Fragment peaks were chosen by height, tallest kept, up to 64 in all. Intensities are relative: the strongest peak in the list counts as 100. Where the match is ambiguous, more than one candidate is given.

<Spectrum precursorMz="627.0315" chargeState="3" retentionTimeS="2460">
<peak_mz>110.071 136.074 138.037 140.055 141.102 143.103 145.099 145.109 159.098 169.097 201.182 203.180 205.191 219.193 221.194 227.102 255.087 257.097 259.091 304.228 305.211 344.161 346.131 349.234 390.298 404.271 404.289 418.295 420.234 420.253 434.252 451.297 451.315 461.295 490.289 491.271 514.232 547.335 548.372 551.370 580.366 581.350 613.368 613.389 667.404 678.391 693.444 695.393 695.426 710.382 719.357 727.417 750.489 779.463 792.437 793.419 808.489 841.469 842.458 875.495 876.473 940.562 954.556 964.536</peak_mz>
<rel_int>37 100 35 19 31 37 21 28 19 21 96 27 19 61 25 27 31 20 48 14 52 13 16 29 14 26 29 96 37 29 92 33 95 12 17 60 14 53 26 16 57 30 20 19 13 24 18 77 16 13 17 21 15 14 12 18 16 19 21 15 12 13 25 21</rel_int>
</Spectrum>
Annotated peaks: 136.074 is Y immonium | 305.211 is cleaved tag | 390.298 is a1 | 418.295 is b1 | 451.315 is y1 | 580.366 is y2 | 581.350 is b2 | 667.404 is a3 | 693.444 is y3 | 695.393 is b3 | 808.489 is b4
Call: (+304.21)-IYNLTNYLEK(+304.21) [high]
Chemical formula: C73[13C]14H139N19[15N]2O24; Mass error: +0.8 ppm; Share of listed intensity explained: 28%; Measured neutral mass: 1878.073 Da

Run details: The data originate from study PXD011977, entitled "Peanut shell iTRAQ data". Source organism: Arachis hypogaea. Recorded for this sample: run type: fraction series; material: shell; extract: high-pH reversed-phase peptide fraction; itraq channels: mixed treatment conditions. The digest was prepared with trypsin. The data come from TripleTOF 5600.